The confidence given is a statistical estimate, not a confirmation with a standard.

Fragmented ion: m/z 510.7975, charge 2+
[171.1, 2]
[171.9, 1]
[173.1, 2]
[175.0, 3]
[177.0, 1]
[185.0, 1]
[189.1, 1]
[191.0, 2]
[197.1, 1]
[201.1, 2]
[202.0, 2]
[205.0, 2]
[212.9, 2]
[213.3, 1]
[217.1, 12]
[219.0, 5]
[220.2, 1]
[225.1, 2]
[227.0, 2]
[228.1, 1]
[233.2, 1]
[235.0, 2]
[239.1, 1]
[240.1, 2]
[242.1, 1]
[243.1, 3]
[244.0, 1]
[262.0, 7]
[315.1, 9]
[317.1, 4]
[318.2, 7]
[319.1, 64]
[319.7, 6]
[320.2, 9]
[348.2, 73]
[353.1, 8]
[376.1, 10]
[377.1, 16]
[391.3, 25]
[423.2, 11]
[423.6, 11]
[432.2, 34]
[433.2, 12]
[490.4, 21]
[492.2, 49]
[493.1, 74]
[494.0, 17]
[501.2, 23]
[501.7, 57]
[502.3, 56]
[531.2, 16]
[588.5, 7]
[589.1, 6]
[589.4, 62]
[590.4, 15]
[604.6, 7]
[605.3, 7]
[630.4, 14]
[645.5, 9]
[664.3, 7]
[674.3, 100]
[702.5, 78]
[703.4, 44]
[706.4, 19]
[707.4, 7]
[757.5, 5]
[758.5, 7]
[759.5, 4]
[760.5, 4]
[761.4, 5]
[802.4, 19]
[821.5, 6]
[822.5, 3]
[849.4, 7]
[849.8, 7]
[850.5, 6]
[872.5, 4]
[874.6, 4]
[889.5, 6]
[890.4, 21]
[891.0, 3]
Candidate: NGFIVVPFK (confident)
Modified residues: none
Backbone bonds with an ion: 5 of 8
Source protein: Ribosomal RNA-processing protein 7 (RRP7, P25368)
Location: 11-19
Protein's organism: Saccharomyces cerevisiae
Measured neutral mass: 1019.580 Da
What each peak is: 319.1 b3; 391.3 y3; 432.2 b4; 433.2 b4+i; 490.4 y4; 501.7 parent-H2O²⁺; 531.2 b5; 589.4 y5; 590.4 y5+i; 630.4 b6; 702.5 y6; 703.4 y6+i; 874.6 b8; 889.5 y8-NH3

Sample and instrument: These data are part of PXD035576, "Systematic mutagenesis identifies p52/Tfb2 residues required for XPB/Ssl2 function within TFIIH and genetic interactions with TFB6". The sample analysed here came from Saccharomyces cerevisiae. Rad3-protein A IgG-Dynabead pull-down from whole-cell extract, TEV elution, S-Trap trypsin digestion; Easy nLC1000 C18 nano-LC, 60 min gradient; Orbitrap Eclipse DDA with ion-trap CID MS2; MaxQuant label-free iBAQ. Recorded for this sample: material: Rad3-protein A immunoprecipitate (TFIIH) from whole-cell extract; medium: CSM minus leucine; extract: IgG pull-down, TEV elution, trypsin digest. The protease used was trypsin. Mass spectrometer used: Orbitrap Eclipse. Fragment tolerance: 0.5 m/z.